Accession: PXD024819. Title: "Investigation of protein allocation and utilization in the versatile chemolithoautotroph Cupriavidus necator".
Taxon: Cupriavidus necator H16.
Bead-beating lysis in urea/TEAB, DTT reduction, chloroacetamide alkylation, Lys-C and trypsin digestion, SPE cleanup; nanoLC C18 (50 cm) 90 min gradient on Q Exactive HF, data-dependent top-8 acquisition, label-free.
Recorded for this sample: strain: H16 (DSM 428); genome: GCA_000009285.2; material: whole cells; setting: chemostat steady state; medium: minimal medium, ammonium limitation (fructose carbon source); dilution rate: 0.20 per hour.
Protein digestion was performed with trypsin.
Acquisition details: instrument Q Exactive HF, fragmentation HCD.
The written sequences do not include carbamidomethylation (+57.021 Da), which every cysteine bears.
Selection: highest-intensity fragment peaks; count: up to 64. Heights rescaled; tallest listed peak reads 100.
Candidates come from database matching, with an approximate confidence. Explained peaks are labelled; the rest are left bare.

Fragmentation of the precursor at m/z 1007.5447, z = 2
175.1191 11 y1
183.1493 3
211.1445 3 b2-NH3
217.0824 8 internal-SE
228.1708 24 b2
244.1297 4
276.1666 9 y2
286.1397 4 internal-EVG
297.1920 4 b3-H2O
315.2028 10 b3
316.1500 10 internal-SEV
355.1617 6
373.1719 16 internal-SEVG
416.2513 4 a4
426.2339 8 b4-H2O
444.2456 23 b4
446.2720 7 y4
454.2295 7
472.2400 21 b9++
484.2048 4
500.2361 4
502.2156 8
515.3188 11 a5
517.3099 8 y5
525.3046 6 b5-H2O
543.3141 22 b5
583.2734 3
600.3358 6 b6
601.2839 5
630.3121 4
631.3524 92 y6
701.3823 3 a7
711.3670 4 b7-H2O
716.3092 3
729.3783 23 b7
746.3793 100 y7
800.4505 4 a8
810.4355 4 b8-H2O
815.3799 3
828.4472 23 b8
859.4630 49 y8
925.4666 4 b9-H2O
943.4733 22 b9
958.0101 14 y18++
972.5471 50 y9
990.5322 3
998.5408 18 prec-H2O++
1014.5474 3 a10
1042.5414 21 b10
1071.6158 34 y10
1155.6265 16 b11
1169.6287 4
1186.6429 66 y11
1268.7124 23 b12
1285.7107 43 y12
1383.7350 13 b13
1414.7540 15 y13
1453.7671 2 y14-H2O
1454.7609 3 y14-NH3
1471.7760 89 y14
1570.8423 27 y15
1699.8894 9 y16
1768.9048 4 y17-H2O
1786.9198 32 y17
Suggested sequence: VKSEVGEVDVLIN[+0.9840]NAGITR - 0.99
Elemental formula: C86H148N24O31 | Precursor error: +0.3 ppm | Backbone bonds with an ion: 17 of 18 | Protein: Acetoacetyl-CoA reductase (phaB, P14697) | Location: 75-93 | Order taken from the database: G16-I17